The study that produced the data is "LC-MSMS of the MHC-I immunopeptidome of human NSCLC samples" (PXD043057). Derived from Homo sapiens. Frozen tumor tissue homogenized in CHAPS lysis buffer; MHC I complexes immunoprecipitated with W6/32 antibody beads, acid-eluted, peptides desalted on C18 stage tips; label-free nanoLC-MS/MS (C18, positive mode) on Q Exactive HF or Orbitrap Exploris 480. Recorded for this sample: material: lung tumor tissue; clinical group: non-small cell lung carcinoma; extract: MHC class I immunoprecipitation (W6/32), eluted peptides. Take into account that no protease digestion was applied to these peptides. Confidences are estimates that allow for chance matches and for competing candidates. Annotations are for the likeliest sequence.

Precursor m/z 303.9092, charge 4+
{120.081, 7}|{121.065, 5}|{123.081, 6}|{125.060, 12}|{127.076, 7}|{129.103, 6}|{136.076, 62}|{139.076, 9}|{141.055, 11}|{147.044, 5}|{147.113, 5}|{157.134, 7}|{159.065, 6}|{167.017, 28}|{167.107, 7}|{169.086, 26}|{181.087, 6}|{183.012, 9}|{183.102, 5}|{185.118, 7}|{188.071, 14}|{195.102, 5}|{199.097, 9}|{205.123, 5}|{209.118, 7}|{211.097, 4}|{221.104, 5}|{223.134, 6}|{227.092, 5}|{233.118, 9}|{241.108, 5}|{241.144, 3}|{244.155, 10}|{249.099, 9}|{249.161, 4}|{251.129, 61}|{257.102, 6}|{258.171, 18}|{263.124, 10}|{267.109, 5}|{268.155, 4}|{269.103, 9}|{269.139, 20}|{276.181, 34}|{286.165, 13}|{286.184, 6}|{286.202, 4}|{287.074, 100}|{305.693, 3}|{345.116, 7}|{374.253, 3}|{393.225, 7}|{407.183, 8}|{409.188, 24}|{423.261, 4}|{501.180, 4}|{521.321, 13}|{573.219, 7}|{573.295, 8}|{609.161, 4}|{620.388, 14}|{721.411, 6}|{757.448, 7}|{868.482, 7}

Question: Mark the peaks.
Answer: 120.081 [imm. F]; 136.076 [imm. Y]; 393.225 [y3]; 521.321 [y4]; 620.388 [y5]; 757.448 [y6]; 868.482 [y7-H2O]

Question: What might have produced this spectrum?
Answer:
  YYEHVKARF, 99%